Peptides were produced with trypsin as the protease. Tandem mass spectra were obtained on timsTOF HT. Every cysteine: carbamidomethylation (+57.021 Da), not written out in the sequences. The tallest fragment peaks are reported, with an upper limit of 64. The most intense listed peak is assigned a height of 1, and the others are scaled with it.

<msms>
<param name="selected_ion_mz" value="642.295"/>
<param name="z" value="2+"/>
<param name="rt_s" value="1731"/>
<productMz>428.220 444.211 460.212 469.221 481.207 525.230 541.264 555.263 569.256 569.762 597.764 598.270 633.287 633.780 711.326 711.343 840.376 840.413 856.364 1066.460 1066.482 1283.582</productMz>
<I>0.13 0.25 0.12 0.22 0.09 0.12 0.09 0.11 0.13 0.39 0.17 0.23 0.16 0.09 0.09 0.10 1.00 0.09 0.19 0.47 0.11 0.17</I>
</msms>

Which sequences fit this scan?
- DPSKPDAEPEAGA (99%)

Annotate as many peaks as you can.
mz,ion
444.211,y5
856.364,y9
428.220,b4
711.326,b7
840.376,b8
469.221,b9^2
1066.460,b10
569.256,b11^2
597.764,b12^2
460.212,b9-H2O^2
525.230,b10-NH3^2
633.287,parent-H2O^2
633.780,parent-NH3^2
1283.582,parent
598.270,b12^2 iso1

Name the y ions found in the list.
y5 and y9.

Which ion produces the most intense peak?
The m/z 840.376 peak is b8, meaning the first 8 residues (DPSKPDAE), charge 1+.